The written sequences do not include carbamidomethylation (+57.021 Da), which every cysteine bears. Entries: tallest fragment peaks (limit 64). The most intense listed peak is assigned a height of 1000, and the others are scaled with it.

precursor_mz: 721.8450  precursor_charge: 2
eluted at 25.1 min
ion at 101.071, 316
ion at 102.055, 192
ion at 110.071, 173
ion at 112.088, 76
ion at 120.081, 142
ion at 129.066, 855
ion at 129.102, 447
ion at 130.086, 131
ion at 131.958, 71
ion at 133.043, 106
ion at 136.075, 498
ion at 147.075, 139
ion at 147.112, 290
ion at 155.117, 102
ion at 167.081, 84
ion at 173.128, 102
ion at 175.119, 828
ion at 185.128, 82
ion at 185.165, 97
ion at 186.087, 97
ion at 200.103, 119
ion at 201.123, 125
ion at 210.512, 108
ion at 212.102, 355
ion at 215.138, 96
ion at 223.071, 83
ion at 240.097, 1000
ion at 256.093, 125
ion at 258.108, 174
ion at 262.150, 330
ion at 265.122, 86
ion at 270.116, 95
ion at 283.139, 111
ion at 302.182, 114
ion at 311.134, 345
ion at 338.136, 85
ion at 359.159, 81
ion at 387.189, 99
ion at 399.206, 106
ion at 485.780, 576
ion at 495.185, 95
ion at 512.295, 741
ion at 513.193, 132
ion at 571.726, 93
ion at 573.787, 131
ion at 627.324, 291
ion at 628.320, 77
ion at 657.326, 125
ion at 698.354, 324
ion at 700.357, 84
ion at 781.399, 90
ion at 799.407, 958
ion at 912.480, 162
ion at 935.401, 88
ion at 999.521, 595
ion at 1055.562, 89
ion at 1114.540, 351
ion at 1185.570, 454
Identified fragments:
- 240.097: b2-H2O
- 799.407: y7
- 175.119: y1
- 512.295: y4
- 999.521: y9
- 1185.570: y11
- 1114.540: y10
- 311.134: b3-H2O
- 262.150: y2
- 698.354: y6
- 101.071: immonium Q
- 627.324: y5
- 102.055: a1
- 258.108: b2
- 110.071: immonium H
- 912.480: y8
- 513.193: b5-H2O
- 657.326: y12++
- 201.123: internal SL
- 200.103: internal QA
- 399.206: y3
- 173.128: internal SL-CO
- 387.189: internal ADSL
- 215.138: internal LT
- 781.399: y7-H2O
- 112.088: immonium R-NH3
Possible peptides:
1) EQADSLTADLHSR	99%
Modifications: none
Elemental formula: C58H95N19O24
Precursor error: -3.0 ppm
Share of listed intensity explained: 60%
Backbone bonds with an ion: 12 of 12
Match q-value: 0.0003
Neutral mass: 1441.675 Da
Residues whose order the peaks leave open: none

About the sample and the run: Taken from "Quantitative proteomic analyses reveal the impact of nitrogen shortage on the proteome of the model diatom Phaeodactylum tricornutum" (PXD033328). The biological material was derived from Phaeodactylum tricornutum. Sample details: strain: Pt1 CCMP2561; material: cells; time: 7 days. Enzymatic digestion was performed using trypsin. Spectra were recorded on Q Exactive HF using HCD fragmentation.